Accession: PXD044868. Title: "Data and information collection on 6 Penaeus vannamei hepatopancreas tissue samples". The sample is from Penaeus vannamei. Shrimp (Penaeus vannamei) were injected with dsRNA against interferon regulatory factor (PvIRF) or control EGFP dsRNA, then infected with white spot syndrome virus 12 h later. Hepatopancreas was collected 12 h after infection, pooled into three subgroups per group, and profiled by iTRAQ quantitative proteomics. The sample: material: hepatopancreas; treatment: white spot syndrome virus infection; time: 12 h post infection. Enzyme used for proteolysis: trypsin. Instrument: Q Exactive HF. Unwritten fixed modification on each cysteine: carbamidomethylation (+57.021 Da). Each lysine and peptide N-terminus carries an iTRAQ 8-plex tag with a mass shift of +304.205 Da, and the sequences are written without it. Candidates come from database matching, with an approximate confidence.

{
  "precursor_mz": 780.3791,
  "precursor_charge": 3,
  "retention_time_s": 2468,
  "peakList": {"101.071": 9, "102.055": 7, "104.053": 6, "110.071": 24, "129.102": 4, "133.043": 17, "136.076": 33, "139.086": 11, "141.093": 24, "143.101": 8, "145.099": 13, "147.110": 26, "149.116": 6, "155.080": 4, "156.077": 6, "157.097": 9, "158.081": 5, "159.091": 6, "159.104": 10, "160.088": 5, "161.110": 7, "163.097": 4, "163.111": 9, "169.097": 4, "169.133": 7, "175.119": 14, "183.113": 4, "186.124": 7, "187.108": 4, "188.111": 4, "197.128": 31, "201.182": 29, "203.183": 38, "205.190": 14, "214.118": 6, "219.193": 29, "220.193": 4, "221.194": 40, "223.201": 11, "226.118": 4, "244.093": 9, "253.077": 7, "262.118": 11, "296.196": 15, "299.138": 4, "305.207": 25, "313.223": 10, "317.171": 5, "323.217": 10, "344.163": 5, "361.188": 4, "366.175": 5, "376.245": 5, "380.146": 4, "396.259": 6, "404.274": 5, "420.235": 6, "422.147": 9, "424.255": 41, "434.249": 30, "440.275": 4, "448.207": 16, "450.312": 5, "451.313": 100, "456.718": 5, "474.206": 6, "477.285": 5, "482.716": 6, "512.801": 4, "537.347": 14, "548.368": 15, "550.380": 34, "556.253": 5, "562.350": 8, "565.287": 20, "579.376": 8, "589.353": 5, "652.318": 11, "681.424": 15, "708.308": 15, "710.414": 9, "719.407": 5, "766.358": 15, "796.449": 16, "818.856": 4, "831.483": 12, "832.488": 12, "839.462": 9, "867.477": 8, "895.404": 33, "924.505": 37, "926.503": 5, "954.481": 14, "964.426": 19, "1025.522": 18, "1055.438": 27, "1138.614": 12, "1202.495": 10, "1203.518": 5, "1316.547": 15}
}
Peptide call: EMSNECFNVGADMVK
Posterior probability: 99%
Theoretical neutral mass: 2338.1217 Da | Share of listed intensity explained: 33% | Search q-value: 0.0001 | Organism: Penaeus vannamei | Measured neutral mass: 2338.115 Da | Cleavage: one end was not made by the enzyme | Residues the ladder does not order: none
Peak assignments: 104.053 imm. M, 133.043 imm. C(cam), 305.207 cleaved tag, 422.147 int. CFN, 434.249 b1, 451.313 y1, 550.380 y2, 565.287 b2, 652.318 b3, 681.424 y3, 766.358 b4, 796.449 y4, 867.477 y5, 895.404 b5, 924.505 y6, 1055.438 b6, 1202.495 b7, 1316.547 b8